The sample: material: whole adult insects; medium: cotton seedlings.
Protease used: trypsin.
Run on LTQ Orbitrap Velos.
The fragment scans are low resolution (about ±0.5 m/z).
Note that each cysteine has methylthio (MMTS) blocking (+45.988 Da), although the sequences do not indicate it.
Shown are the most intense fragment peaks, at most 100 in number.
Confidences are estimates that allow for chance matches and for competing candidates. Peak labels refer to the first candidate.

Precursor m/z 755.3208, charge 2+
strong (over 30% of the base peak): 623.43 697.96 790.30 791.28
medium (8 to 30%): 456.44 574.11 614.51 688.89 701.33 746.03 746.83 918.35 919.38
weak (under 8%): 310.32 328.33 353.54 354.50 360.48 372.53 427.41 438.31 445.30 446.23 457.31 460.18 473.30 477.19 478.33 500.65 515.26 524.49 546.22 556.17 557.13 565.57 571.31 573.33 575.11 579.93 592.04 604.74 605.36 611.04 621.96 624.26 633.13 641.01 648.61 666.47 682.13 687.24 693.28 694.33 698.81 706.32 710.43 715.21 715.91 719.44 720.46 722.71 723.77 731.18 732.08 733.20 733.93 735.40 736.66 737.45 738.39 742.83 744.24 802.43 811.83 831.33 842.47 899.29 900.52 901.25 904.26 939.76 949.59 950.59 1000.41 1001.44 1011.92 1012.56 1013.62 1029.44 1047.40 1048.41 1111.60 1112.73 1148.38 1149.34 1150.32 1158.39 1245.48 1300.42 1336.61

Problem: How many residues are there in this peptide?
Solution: Number of residues: 13.

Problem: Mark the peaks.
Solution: {"y6": 693.28, "y7 +P": 790.30, "y8 +K": 918.35, "y9 +E": 1047.40, "y10 +T": 1148.38, "y11 +P": 1245.48, "y11^2": 623.43, "y12^2 +C": 697.96, "b5": 592.04, "y12-18^2": 688.89, "b5-18": 574.11, "prec-18^2": 746.03, "y7 13C": 791.28, "y8 13C": 919.38, "y9 13C": 1048.41, "y10 13C": 1149.34}

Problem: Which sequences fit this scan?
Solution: DCPTEKPACIGQR
Est. probability: 99%